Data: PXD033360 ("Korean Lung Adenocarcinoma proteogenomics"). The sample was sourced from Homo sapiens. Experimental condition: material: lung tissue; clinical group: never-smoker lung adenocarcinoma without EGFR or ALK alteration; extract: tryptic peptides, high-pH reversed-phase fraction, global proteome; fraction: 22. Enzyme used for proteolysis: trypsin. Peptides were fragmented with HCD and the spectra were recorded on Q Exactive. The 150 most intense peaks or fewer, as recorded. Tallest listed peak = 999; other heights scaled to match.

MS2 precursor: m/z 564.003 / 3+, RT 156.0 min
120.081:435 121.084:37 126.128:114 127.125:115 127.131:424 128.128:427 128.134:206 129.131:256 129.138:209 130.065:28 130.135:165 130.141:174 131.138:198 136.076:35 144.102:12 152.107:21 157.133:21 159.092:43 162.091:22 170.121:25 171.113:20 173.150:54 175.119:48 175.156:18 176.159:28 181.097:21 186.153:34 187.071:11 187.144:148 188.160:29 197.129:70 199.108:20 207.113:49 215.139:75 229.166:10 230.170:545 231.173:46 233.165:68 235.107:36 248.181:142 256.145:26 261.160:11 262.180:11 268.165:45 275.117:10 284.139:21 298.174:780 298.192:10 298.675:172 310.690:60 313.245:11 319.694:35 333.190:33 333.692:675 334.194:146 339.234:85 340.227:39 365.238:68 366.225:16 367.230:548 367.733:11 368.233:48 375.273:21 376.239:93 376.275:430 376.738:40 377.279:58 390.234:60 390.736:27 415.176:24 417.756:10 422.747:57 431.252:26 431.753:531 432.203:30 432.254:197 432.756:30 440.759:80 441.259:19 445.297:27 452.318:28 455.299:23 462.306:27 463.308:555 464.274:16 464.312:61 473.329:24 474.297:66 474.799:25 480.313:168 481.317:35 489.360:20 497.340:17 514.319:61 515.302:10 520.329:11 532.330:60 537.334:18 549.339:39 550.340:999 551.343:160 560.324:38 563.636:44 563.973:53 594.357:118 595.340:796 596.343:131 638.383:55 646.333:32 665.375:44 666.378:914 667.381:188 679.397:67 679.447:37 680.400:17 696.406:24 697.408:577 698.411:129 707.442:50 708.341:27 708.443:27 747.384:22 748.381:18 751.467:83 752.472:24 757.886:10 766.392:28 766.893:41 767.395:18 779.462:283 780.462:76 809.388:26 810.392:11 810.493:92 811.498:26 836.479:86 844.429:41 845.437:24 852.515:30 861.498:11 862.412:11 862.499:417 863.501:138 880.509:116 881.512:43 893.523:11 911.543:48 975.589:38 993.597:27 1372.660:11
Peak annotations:
  120.08 immonium F
  121.08 immonium F isotope
  126.13 tag reporter
  127.13 tag reporter
  127.13 tag reporter
  128.13 tag reporter
  128.13 tag reporter
  129.13 tag reporter
  129.14 tag reporter
  130.14 tag reporter
  130.14 tag reporter
  131.14 tag reporter
  187.07 int(DA)
  187.14 int(LT-CO)
  197.13 int(LT-H2O)
  207.11 int(FS-CO)
  215.14 int(LT)
  230.17 intact tag
  231.17 intact tag isotope
  233.17 int(LF-CO)
  235.11 int(FS)
  261.16 int(LF)
  298.17 b3++
  298.68 b3++ isotope
  333.69 b4++
  334.19 b4++ isotope
  339.23 a1
  367.23 b1
  368.23 b1 isotope
  376.28 y1
  377.28 y1 isotope
  390.23 b5++
  390.74 b5++ isotope
  431.75 b6-H2O++
  432.25 b6-H2O++ isotope
  432.76 b6-H2O++ 2nd isotope
  440.76 b6++
  441.26 b6++ isotope
  445.30 y2-H2O
  452.32 a2
  462.31 b2-H2O
  463.31 y2
  464.31 y2 isotope
  480.31 b2
  481.32 b2 isotope
  532.33 y3-H2O
  550.34 y3
  551.34 y3 isotope
  595.34 b3
  596.34 b3 isotope
  638.38 a4
  666.38 b4
  667.38 b4 isotope
  679.40 y4-H2O
  680.40 y4-H2O isotope
  697.41 y4
  698.41 y4 isotope
  751.47 a5
  752.47 a5 isotope
  779.46 b5
  780.46 b5 isotope
  810.49 y5
  811.50 y5 isotope
  852.52 a6
  862.50 b6-H2O
  863.50 b6-H2O isotope
  880.51 b6
  881.51 b6 isotope
  893.52 y6-H2O
  911.54 y6
  975.59 b7-H2O
  993.60 b7
Top hit: [TMT6plex]-HLDALTLFSSK[TMT6plex]
ID confidence: secure, 99%
PTMs: a TMT 6/10/11-plex tag on the N-terminus and a TMT 6/10/11-plex tag on K11
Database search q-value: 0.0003
From protein: Microtubule-actin cross-linking factor 1, isoforms 1/2/3/4/5 (MACF1, Q9UPN3)
Position in protein: 3062-3072
Measured neutral mass: 1688.987 Da